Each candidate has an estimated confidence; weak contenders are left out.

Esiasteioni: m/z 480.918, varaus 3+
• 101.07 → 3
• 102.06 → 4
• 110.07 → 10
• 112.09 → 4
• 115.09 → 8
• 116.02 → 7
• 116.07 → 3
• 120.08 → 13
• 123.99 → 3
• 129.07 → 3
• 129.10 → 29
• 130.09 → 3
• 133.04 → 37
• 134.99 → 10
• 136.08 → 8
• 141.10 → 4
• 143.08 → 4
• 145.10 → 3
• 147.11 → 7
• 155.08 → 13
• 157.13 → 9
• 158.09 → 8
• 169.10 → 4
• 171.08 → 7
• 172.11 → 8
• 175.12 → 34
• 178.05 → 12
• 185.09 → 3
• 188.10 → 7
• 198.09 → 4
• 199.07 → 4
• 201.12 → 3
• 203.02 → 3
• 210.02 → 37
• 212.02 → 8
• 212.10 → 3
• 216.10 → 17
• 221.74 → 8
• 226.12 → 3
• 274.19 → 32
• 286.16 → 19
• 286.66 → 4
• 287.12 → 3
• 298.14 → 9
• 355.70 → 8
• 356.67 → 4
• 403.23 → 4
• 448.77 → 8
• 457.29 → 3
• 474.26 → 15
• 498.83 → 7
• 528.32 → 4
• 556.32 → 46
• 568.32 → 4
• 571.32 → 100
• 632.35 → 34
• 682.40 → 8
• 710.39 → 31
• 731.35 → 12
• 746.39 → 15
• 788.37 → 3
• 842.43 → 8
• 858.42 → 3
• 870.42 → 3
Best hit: ALRTNPGC(cam)PAEVR [0.99]
Theoretical neutral mass: 1439.7303 Da; Matched intensity: 60%; Cleavages seen: 8 of 12; From protein: RNA polymerase-associated protein CTR9 homolog (CTR9, Q6PD62); Location: 189-201; Precursor neutral mass: 1439.732 Da
Identified fragments: 175.12 (y1+) | 274.19 (y2+) | 403.23 (y3+) | 474.26 (y4+) | 571.32 (y5+) | 286.16 (y5++) | 731.35 (y6+) | 788.37 (y7+) | 556.32 (b5+) | 710.39 (b7+) | 355.70 (b7++) | 870.42 (b8+) | 158.09 (y1-NH3+) | 157.13 (a2+) | 528.32 (a5+) | 682.40 (a7+) | 842.43 (a8+) | 141.10 (internal PA-CO) | 155.08 (internal PG) | 169.10 (internal PA) | 188.10 (internal TN-CO) | 198.09 (internal TN-H2O) | 212.10 (internal NP) | 216.10 (internal TN) | 298.14 (internal PAE) | 102.06 (immonium E) | 112.09 (immonium R-NH3) | 133.04 (immonium C(cam))

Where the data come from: Sample organism: Homo sapiens. Experimental condition: material: colon tissue; method: LC-MS/MS, Q Exactive HF. Protease used: trypsin. Fragmentation was done with HCD.